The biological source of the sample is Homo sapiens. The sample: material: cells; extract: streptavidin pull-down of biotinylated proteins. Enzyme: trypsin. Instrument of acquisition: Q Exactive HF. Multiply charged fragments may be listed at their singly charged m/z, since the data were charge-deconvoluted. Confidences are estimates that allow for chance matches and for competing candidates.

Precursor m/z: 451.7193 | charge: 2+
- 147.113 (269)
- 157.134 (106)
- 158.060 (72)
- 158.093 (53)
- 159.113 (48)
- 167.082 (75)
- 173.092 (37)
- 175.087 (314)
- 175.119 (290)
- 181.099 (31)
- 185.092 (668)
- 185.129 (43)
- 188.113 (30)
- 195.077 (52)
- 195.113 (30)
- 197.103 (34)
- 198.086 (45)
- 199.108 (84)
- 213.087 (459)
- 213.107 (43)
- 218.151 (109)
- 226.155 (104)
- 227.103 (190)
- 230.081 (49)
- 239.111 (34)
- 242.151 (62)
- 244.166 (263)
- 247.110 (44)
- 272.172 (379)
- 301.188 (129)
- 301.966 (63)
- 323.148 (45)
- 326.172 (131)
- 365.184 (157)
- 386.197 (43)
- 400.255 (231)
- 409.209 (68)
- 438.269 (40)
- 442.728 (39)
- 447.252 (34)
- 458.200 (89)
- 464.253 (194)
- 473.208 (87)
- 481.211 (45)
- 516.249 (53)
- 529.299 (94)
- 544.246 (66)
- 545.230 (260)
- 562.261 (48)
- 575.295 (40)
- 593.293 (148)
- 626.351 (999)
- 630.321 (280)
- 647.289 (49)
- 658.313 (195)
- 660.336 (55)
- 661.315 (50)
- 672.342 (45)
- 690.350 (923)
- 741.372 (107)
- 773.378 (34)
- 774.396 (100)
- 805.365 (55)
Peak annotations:
y_1+: 147.113
y_2+: 218.151
y_3+: 365.184
y_4+: 464.253
y_5+: 593.293
y_6+: 690.350
y_7+: 805.365
b_2+: 213.087
y_3-CH4SO+: 301.188
y_4-CH4SO+: 400.255
y_5-CH4SO+: 529.299
y_6-CH4SO+: 626.351
y_6-H2O+: 672.342
y_7-CH4SO+: 741.372
b_2-H2O+: 195.077
a_2+: 185.092
internal PEV: 326.172
internal PEVM[Oxidation]: 473.208
internal PEVM[Oxidation]A: 544.246
Rank 1: PDPEVM[Oxidation]AK (prob. 0.99)
Modified residues: oxidation on M6
Precursor mass error: +2.8 ppm
Share of listed intensity explained: 55%
Cleavages seen: 7 of 7
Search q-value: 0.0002
Observed mass: 901.424 Da